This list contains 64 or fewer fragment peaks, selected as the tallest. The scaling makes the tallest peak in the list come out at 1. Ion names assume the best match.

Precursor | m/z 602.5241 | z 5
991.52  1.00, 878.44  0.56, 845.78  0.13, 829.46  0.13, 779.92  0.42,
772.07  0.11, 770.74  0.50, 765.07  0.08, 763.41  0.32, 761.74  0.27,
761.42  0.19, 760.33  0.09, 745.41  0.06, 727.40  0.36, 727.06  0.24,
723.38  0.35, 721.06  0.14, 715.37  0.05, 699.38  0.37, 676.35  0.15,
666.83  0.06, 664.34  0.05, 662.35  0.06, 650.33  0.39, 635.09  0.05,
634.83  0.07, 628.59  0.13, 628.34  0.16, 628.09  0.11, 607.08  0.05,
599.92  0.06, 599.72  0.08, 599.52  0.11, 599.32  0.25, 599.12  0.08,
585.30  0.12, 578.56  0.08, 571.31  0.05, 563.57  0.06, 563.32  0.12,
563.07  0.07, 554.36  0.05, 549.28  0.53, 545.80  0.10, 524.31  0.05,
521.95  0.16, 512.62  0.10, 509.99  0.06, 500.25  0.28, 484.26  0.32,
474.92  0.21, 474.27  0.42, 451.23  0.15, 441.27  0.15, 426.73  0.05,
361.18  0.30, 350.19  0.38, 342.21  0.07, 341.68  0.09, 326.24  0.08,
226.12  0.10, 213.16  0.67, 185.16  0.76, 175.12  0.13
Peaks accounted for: 175.12 (y1); 361.18 (y3); 474.27 (y4); 699.38 (y6); 350.19 (y6 2+); 666.83 (y12 2+); 723.38 (y13 2+); 779.92 (y14 2+); 829.46 (y15 2+); 500.25 (b4); 760.33 (b6); 676.35 (b11 2+); 451.23 (b11 3+); 484.26 (b12 3+); 521.95 (b13 3+); 727.06 (b19 3+); 770.74 (b20 3+); 845.78 (b22 3+); 585.30 (y5-NH3); 341.68 (y6-NH3 2+); 599.12 (parent-NH3 5+); 326.24 (int VIL); 599.32 (parent-NH3 5+ isotope); 599.52 (parent-NH3 5+ 2nd isotope); 599.72 (parent-NH3 5+ 3rd isotope); 727.40 (b19 3+ isotope)
Best match: RDLDMEGRKIHVILARSTSMPQLGER, 90%
Mods: none
Precursor error: +1.1 ppm
Bonds covered: 11 of 25
Protein match: Phosphatidylcholine transfer protein (PCTP, Q9UKL6)
Precursor neutral mass: 3007.584 Da
Stretches of unproven order: R1-D4, M5-E6, G7-H11, A15-S19, P21-Q22, G24-E25

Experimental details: Source species: Homo sapiens. Digestion of the proteins employed trypsin. Dissociation method: HCD.